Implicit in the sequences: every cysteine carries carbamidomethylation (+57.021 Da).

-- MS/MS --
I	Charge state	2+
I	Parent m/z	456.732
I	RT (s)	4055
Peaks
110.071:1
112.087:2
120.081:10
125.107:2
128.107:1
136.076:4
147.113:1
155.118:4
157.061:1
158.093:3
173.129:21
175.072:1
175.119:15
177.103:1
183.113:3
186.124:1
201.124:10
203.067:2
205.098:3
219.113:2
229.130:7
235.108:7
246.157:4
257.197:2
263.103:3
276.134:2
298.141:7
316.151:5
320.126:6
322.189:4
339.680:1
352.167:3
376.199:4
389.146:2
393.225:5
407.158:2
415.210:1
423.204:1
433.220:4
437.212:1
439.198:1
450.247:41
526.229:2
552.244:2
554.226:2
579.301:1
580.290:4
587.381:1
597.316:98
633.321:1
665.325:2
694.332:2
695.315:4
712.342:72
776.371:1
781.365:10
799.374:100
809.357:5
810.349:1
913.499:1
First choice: LSDFGFAR
Conf.: 99%
Modifications: none | Monoisotopic mass: 911.4501 Da | Share of listed intensity explained: 91% | Bonds covered: 7 of 7 | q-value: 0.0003 | Order not fixed by the main ion series: none
Fragment annotation: 112.087 Imm-R-NH3, 120.081 Imm-F, 158.093 y(1)-NH3, 173.129 a(2), 175.072 internal SD-CO, 175.119 y(1), 177.103 internal FG-CO, 183.113 b(2)-H2O, 201.124 b(2), 203.067 internal SD, 205.098 internal FG, 219.113 internal FA, 229.130 y(2)-NH3, 235.108 internal DF-CO, 246.157 y(2), 263.103 internal DF, 276.134 internal GFA, 298.141 b(3)-H2O, 316.151 b(3), 320.126 internal DFG, 352.167 internal FGF, 376.199 y(3)-NH3, 393.225 y(3), 407.158 internal SDFG, 423.204 internal FGFA, 433.220 y(4)-NH3, 450.247 y(4), 580.290 y(5)-NH3, 597.316 y(5), 694.332 y(6)-H2O, 695.315 y(6)-NH3, 712.342 y(6), 781.365 y(7)-H2O, 799.374 y(7)

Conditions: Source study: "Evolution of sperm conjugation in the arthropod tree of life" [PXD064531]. Proteolytic enzyme: trypsin. Acquisition instrument: Orbitrap Fusion Lumos.